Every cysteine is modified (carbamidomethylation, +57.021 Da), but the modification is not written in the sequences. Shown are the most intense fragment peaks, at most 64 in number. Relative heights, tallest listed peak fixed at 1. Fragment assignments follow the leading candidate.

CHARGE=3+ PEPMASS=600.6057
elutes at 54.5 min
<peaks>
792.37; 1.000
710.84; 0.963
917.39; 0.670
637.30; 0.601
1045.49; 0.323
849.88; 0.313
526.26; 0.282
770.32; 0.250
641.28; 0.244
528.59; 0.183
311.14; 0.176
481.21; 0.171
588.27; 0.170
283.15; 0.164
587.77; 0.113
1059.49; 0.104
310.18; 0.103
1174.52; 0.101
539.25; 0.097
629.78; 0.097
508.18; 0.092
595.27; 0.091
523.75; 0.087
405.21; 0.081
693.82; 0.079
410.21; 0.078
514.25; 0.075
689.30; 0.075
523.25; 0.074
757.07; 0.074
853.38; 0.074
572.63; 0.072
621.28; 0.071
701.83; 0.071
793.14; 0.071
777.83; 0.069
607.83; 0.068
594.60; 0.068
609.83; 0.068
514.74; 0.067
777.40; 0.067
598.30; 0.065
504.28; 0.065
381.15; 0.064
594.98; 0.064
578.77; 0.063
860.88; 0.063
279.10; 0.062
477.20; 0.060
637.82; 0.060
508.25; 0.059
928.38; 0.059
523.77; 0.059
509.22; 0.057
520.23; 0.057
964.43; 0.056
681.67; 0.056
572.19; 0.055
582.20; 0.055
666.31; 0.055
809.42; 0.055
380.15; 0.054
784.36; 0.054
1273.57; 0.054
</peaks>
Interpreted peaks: 310.18 y2, 526.26 y4, 641.28 y5, 770.32 y6, 917.39 y7, 1045.49 y8, 523.25 y8^2, 1174.52 y9, 587.77 y9^2, 637.30 y10^2, 710.84 y11^2, 792.37 y12^2, 849.88 y13^2, 380.15 b3, 508.25 y4-H2O, 509.22 y4-NH3, 514.25 y8-H2O^2, 514.74 y8-NH3^2, 578.77 y9-H2O^2, 701.83 y11-H2O^2, 594.60 p-H2O^3, 279.10 int(DY), 410.21 int(YFV), 504.28 int(FVEK), 539.25 int(YFVE)
Rank 1: TDYFVEKFEDESYK
P(correct): 99%
Calculated mass: 1798.7938 Da
Bonds covered: 11 of 13
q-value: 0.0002
Observed mass: 1798.795 Da
Order taken from the database: E11-S12, Y13-K14

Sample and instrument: Species of origin: Adineta vaga. Peptides were produced with trypsin as the protease. These spectra were measured on timsTOF Pro.